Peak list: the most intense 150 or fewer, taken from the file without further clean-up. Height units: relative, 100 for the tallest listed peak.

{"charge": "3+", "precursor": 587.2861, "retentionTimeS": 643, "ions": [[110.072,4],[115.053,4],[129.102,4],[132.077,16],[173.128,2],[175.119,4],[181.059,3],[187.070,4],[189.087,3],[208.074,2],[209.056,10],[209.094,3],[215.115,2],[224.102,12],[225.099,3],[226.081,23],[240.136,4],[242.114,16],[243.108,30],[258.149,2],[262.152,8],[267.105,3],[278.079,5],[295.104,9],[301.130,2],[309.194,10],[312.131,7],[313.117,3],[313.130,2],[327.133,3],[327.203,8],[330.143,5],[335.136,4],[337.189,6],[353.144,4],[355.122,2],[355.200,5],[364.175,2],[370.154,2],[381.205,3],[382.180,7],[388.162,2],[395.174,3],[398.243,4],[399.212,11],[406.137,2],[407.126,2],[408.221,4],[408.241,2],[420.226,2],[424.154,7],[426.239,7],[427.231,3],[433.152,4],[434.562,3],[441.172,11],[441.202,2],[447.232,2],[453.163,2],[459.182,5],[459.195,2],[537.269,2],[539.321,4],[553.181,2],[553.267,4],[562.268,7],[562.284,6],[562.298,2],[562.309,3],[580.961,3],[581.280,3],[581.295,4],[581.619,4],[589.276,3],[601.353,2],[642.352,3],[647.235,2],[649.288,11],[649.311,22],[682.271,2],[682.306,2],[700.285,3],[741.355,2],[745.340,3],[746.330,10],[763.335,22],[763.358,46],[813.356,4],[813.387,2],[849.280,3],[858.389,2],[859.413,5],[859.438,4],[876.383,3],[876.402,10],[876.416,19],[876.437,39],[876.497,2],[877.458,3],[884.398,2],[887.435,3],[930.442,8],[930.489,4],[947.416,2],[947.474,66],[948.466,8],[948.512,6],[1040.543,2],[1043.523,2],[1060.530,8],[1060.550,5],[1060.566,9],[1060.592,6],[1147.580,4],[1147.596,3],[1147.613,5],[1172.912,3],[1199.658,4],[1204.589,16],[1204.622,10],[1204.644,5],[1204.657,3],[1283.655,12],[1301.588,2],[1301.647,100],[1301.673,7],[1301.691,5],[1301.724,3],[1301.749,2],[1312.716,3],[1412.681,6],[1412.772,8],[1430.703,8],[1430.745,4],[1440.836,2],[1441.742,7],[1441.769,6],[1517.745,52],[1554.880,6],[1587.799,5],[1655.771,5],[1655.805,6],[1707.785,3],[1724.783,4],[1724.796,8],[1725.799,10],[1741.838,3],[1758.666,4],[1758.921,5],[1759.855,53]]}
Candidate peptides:
#1 NQSEPGSIALNSYHSR (confidence 99%)
Modifications: none
Formula: C73H114N24O27
Theoretical neutral mass: 1758.8285 Da
Precursor error: +4.5 ppm
Matched intensity: 53%
Bonds covered: 14 of 15
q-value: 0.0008
Protein's organism: Homo sapiens
Peaks accounted for: immonium H = 110.072, y1 = 175.119, a2 = 215.115, PGS-H2O internal = 224.102, b2-H2O = 225.099, b2-NH3 = 226.081, PGS internal = 242.114, b2 = 243.108, y2 = 262.152, YH internal = 301.130, b3-H2O = 312.131, b3-NH3 = 313.117, b3 = 330.143, PGSI internal = 355.200, SYH-H2O internal = 370.154, y3-H2O = 381.205, y6^2 = 382.180, SYH internal = 388.162, y3 = 399.212, PGSIA internal = 426.239, b4-H2O = 441.172, b4 = 459.182, PGSIAL internal = 539.321, y4 = 562.268, prec-H2O^3 = 581.280, prec-NH3^3 = 581.619, y5 = 649.311, b7-H2O = 682.271, b7 = 700.285, y6-H2O = 745.340, y6-NH3 = 746.330, y6 = 763.358, b8 = 813.387, y7-NH3 = 859.413, y7 = 876.437, b9 = 884.398, y8-NH3 = 930.442, y8 = 947.474, y9-NH3 = 1043.523, y9 = 1060.550, y10 = 1147.580, y11 = 1204.622, y12-H2O = 1283.655, y12 = 1301.647, y13-H2O = 1412.681, y13 = 1430.703, y14 = 1517.745

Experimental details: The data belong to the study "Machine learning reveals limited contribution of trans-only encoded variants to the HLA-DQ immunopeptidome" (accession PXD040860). Biological source: Homo sapiens. Conditions of this sample: run type: fraction series; strain: IHW09090; material: HLA-homozygous B lymphoblastoid cells; medium: RPMI with 15% fetal bovine serum and sodium pyruvate; extract: HLA-DQ-bound peptides (SPVL3 antibody affinity eluate); fraction: RP-HPLC fraction 18. A protease was not used on the sample before the peptides were measured. Instrument for these spectra: TripleTOF 5600.